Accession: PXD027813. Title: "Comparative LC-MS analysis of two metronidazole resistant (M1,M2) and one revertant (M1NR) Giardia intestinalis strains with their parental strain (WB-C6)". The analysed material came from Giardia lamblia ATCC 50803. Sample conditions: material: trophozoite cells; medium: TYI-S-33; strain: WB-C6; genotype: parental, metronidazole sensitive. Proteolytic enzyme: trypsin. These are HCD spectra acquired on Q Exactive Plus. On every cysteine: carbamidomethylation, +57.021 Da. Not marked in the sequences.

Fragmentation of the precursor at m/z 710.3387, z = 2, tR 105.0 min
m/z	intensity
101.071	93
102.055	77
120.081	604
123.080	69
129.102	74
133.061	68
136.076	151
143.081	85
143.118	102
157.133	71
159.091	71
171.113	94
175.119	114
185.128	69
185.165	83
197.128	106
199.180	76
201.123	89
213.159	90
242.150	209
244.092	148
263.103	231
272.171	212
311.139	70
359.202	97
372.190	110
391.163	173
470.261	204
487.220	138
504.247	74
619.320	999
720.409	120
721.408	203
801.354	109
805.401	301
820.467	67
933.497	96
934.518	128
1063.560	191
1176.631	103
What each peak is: y1 +R (175.12); y2 +P (272.17); y3 +S (359.20); y5 +PY (619.32); y6 +W (805.40); b3 +[-17.0265]-QIF (372.19); b4 +D (487.22); b6 +QW (801.35); y4-H2O (504.25); a2 (197.13); internal-DQ (244.09); internal-FD (263.10); internal-FDQ (391.16); immonium Q (101.07); immonium F (120.08); immonium Y (136.08); immonium W (159.09)
Best match: [-17.0265]-QIFDQWPYSPR
Certainty: 0.99
Modified residues: cyclisation to pyroglutamate on the N-terminus; Molecular formula: C68H90N16O18; Theoretical neutral mass: 1418.6619 Da; Intensity explained: 60%; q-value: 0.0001; Taxon: Giardia intestinalis; Observed mass: 1418.663 Da; Residues whose order the peaks leave open: Q1-F3, P7-Y8